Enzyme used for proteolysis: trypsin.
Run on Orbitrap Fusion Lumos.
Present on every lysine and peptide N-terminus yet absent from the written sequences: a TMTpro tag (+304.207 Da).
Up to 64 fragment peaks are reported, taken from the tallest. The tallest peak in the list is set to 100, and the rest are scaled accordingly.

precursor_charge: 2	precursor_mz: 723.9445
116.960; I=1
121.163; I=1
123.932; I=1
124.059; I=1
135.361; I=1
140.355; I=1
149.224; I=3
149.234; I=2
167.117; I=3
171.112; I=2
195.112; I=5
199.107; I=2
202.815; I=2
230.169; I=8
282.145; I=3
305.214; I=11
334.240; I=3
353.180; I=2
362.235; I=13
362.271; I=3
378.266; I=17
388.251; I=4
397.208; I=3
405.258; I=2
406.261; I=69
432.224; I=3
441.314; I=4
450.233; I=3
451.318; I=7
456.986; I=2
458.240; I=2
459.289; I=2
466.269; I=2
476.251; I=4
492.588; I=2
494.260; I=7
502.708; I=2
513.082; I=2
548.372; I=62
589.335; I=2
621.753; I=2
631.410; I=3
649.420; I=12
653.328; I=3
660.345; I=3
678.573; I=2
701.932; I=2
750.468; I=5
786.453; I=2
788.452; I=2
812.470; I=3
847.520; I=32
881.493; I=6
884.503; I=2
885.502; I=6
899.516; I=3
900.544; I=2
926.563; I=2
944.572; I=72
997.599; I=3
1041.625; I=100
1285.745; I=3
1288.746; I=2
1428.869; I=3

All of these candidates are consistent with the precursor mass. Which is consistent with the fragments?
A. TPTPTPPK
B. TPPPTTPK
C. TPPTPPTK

B fits best. b and y ion matches: 6 for A, 9 for B and 6 for C.

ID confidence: 0.99
Annotation: int(PP-28) (167.117), int(PT-28) (171.112), int(PP) (195.112), int(PT) (199.107), intact tag (305.214), a1 (378.266), int(PPTT) (397.208), b1 (406.261), y1 (451.318), int(PPPTT) (494.260), y2 (548.372), y3-18 (631.410), y3 (649.420), y4 (750.468), y5 (847.520), b6 (899.516), y6-18 (926.563), y6 (944.572), y7 (1041.625)